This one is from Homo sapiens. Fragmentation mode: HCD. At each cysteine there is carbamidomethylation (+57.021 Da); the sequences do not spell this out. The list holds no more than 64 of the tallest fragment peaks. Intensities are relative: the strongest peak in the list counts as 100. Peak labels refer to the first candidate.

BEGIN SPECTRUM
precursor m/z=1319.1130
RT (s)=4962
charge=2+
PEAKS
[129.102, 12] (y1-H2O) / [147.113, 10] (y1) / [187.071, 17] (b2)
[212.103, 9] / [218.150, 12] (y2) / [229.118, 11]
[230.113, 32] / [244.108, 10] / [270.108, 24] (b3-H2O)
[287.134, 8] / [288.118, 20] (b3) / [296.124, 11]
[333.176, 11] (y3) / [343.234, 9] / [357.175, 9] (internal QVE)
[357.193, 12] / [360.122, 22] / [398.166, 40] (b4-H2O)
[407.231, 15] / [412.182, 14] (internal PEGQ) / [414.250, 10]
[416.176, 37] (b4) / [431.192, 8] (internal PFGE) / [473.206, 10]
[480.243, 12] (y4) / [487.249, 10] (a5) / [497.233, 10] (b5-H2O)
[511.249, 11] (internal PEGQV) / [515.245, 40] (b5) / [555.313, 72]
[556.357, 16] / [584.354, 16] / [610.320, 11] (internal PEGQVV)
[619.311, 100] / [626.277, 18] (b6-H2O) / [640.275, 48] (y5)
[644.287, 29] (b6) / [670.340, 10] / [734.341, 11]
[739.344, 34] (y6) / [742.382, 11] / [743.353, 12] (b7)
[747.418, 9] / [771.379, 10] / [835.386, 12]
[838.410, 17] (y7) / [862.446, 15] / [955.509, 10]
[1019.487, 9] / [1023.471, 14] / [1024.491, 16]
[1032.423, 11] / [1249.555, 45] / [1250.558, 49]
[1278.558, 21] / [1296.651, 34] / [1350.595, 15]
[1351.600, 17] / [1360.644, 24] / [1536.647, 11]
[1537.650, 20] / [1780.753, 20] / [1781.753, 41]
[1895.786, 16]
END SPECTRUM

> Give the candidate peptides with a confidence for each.
1) DATQVEVNPFGETPEGQVVCFDAK: 99%

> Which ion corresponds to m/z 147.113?
m/z 147.113 represents y1, namely the last residue (K), charge 1+.

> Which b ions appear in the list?
b2, b3, b4, b5, b6 and b7.